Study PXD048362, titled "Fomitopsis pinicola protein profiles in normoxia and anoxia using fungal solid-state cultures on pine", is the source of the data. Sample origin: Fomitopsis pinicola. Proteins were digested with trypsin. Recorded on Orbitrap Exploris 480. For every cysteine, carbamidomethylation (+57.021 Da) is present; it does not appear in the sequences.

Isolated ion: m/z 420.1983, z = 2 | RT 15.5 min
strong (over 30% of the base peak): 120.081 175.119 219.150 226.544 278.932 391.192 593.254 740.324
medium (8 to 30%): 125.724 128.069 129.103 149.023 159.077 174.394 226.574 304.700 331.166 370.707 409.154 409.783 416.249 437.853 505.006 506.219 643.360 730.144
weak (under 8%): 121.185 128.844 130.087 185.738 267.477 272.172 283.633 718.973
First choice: VFSDTDR
Confidence: confident
Runners-up: none
Calculated mass: 838.3821 Da
Backbone bonds with an ion: 5 of 6
From protein: Catalase (FOMPIDRAFT_1147363, S8E811)
Residues whose order the peaks leave open: T5-D6
Annotation:
120.081 immonium F
175.119 y1
219.150 a2
391.192 y3
506.219 y4
593.254 y5
740.324 y6